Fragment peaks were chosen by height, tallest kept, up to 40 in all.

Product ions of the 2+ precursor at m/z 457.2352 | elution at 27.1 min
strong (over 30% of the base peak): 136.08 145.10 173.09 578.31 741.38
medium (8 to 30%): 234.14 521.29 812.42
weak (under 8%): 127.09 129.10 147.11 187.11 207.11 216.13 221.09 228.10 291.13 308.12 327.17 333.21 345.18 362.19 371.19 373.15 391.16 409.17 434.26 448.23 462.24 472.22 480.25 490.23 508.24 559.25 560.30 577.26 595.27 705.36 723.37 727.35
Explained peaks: 147.11 [y1], 234.14 [y2], 333.21 [y3], 434.26 [y4], 521.29 [y5], 578.31 [y6], 741.38 [y7], 371.19 [y7 2+], 812.42 [y8], 173.09 [b2], 129.10 [y1-H2O], 216.13 [y2-H2O], 560.30 [y6-H2O], 723.37 [y7-H2O], 362.19 [y7-H2O 2+], 145.10 [a2], 448.23 [precursor-H2O 2+], 187.11 [int(VS)], 221.09 [int(YG)], 308.12 [int(YGS)], 345.18 [int(GSTV)], 409.17 [int(YGST)], 136.08 [imm. Y]
Proposed sequence: TAYGSTVSK (confidence 0.99)
Explained intensity: 89%
Bond coverage: 8 of 8
Protein: Apolipoprotein B-100 (APOB, P04114)
Position in protein: 1155-1163
Taxon: Homo sapiens
Order not shown by the fragments: none

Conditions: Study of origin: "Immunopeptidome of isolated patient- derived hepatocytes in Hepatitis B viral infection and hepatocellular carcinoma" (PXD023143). Organism: Homo sapiens. Digestion: none; peptides measured without protease treatment. How were the spectra acquired? On Orbitrap Fusion Lumos, using HCD.